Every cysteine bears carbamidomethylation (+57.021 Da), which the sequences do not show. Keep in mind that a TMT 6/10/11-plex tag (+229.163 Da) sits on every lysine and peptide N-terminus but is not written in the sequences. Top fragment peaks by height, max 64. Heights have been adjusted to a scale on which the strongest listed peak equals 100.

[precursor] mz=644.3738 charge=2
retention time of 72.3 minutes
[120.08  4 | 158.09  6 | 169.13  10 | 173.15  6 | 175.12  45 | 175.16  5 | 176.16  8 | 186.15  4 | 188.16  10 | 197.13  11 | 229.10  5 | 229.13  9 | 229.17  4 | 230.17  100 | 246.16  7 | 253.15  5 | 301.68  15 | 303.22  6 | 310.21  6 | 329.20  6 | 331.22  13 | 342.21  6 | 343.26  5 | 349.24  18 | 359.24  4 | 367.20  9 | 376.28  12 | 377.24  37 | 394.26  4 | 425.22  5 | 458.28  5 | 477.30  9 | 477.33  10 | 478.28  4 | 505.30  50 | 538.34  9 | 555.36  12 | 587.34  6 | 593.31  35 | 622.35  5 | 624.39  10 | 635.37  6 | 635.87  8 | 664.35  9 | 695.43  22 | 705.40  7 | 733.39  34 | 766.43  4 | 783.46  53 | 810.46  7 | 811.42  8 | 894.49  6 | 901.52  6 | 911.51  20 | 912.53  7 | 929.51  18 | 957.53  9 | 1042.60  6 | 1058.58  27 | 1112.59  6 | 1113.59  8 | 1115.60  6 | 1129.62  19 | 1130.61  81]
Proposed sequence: FQPMPVIAR (almost certain)
Error: -3.2 ppm; Bonds covered: 6 of 8; Organism: Synechococcus elongatus; Measured neutral mass: 1286.733 Da; Residues whose order the peaks leave open: P3-M4, P5-V6
Peak assignments:
m/z 175.12: y1 +R
m/z 246.16: y2 +A
m/z 359.24: y3 +I
m/z 555.36: y5 +PV
m/z 783.46: y7 +PM
m/z 911.51: y8 +Q
m/z 377.24: b1 +F
m/z 505.30: b2 +Q
m/z 733.39: b4 +PM
m/z 929.51: b6 +PV
m/z 1042.60: b7 +I
m/z 158.09: y1-NH3
m/z 229.13: y2-NH3
m/z 342.21: y3-NH3
m/z 538.34: y5-NH3
m/z 766.43: y7-NH3
m/z 894.49: y8-NH3
m/z 349.24: a1
m/z 705.40: a4
m/z 901.52: a6
m/z 635.37: precursor-H2O++
m/z 635.87: precursor-NH3++
m/z 169.13: int PV-CO
m/z 197.13: int PV
m/z 229.10: int PM
m/z 310.21: int PVI
m/z 425.22: int PMPV
m/z 120.08: immonium F
m/z 230.17: whole tag
m/z 912.53: y8 13C

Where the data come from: The sample was prepared from Synechococcus elongatus PCC 7942 = FACHB-805. Sample details: strain: PCC 7942; time: dusk; extract: soluble supernatant fraction. Proteolytic enzyme: trypsin. Spectra were recorded on Orbitrap Fusion Lumos using HCD fragmentation.